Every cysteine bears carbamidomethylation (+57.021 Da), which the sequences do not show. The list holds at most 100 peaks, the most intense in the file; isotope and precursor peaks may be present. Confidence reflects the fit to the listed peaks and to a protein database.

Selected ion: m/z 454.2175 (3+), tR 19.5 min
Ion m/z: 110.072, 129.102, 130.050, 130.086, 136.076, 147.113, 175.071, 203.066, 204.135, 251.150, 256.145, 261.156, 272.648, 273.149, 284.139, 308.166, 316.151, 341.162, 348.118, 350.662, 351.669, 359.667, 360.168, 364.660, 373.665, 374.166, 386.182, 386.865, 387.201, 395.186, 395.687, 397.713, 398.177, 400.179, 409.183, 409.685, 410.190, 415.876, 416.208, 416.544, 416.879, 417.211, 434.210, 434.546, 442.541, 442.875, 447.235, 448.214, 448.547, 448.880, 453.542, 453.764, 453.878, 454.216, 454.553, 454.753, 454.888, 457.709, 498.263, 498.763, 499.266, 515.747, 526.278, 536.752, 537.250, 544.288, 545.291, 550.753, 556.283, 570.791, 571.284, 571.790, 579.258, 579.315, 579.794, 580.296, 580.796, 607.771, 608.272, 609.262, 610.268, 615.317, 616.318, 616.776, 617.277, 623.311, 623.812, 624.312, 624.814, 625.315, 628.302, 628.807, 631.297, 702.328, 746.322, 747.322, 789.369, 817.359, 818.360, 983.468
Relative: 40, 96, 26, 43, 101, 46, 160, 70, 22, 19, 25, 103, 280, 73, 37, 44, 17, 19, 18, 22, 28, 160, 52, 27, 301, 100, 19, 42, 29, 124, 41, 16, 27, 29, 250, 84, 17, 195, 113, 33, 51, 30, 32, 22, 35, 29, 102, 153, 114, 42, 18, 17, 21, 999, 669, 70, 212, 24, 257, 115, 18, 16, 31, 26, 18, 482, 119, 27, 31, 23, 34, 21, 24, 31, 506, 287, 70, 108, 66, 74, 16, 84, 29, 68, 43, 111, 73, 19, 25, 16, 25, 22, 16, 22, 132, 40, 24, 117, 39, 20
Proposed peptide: DSYSRHAPWGGK
Estimated probability: 99%
Elemental formula: C60H85N19O18
Theoretical neutral mass: 1359.6320 Da
Mass error: -1.0 ppm
Neutral mass: 1359.631 Da
Order not shown by the fragments: S4-R5
Marked peaks: 454.216 (parent^3), 454.553 (parent^3 M+1), 579.794 (y10^2), 544.288 (y5), 373.665 (b6^2), 580.296 (y10^2 M+1), 272.648 (y5^2), 498.263 (y9^2), 409.183 (b7^2), 454.888 (parent^3 M+2), 415.876 (y11^3), 175.071 (a2), 448.214 (parent-H2O^3), 746.322 (b6), 545.291 (y5 M+1), 817.359 (b7), 498.763 (y9^2 M+1), 448.547 (parent-H2O^3 M+1), 416.208 (y11^3 M+1), 623.311 (y11^2), 607.771 (b11^2), 261.156 (y3), 447.235 (y4), 136.076 (Imm-Y), 374.166 (b6^2 M+1), 129.102 (y1-H2O), 409.685 (b7^2 M+1), 609.262 (b5), 623.812 (y11^2 M+1), 273.149 (y5^2 M+1), 203.066 (b2), 580.796 (y10^2 M+2), 608.272 (b11^2 M+1), 416.879 (y11^3 M+3), 147.113 (y1), 308.166 (y6^2), 130.086 (y1-NH3), 448.880 (parent-H2O^3 M+2), 386.865 (y10^3), 747.322 (b6 M+1), 110.072 (Imm-H), 818.360 (b7 M+1), 284.139 (int(PW)), 571.284 (y10-NH3^2), 416.544 (y11^3 M+2), 400.179 (b7-H2O^2), 387.201 (y10^3 M+1), 550.753 (b9^2), 364.660 (b6-H2O^2), 624.814 (y11^2 M+3), 256.145 (int(PW-CO)), 457.709 (b8^2), 789.369 (a7), 579.258 (b10^2), 570.791 (y10-H2O^2), 204.135 (y2), 571.790 (y10-NH3^2 M+1), 624.312 (y11^2 M+2), 341.162 (int(PWG)), 348.118 (b3-H2O), 499.266 (y9^2 M+2), 410.190 (b7^2 M+2), 610.268 (b5 M+1)

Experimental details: Sample details: run type: standard. Peptide fragmentation: HCD. Source: synthetic peptides.